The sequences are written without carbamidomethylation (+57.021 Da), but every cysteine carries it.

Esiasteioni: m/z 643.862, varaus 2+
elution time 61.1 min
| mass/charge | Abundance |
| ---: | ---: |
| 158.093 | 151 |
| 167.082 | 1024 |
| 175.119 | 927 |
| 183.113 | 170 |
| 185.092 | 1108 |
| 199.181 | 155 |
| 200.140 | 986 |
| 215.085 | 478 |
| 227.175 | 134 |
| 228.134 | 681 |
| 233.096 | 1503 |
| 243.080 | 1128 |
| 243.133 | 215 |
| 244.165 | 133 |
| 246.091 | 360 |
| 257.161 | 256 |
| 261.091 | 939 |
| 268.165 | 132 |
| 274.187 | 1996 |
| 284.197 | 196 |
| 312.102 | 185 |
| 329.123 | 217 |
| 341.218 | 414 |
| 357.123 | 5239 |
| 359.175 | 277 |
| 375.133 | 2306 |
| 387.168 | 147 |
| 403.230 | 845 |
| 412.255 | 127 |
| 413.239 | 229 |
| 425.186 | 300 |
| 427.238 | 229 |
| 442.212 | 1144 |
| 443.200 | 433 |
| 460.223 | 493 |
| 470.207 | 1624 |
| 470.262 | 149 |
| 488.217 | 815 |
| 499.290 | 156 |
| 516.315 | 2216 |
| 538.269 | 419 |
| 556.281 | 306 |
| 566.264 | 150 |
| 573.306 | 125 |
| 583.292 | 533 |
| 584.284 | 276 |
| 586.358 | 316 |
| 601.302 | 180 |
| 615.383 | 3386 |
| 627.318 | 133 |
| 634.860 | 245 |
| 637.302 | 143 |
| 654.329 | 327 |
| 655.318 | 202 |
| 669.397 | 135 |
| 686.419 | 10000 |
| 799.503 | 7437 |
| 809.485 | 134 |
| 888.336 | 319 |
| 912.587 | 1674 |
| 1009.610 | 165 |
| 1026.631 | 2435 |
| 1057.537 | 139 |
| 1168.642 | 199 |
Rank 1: Q[Deamidated]MNLLAVLEVR
Probability correct: 99%
Mods: deamidation on Q1
Formula: C56H99N15O17S
Calculated mass: 1285.7064 Da
Intensity explained: 86%
Bond coverage: 9 of 10
Measured neutral mass: 1285.709 Da
Peak annotations: y1 at 175.119, y2 at 274.187, y3 at 403.230, y4 at 516.315, y5 at 615.383, y6 at 686.419, y7 at 799.503, y8 at 912.587, y9 at 1026.631, b2 at 261.091, b3 at 375.133, b4 at 488.217, b5 at 601.302, y1-NH3 at 158.093, y2-NH3 at 257.161, y4-NH3 at 499.290, y6-NH3 at 669.397, y9-NH3 at 1009.610, b2-H2O at 243.080, b3-H2O at 357.123, b4-H2O at 470.207, b5-H2O at 583.292, b6-H2O at 654.329, b6-NH3 at 655.318, a2 at 233.096, a4 at 460.223, a5 at 573.306, precursor-H2O++ at 634.860, int. LL-CO at 199.181, int. NL-CO at 200.140, int. LL at 227.175, int. NL at 228.134, int. LE at 243.133, int. MN at 246.091, int. LAV at 284.197, int. NLL at 341.218, int. MNL at 359.175, int. NLLA at 412.255, int. AVLE at 413.239

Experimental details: The origin of the sample is Homo sapiens. Digestion enzyme: trypsin. The data were collected using HCD fragmentation.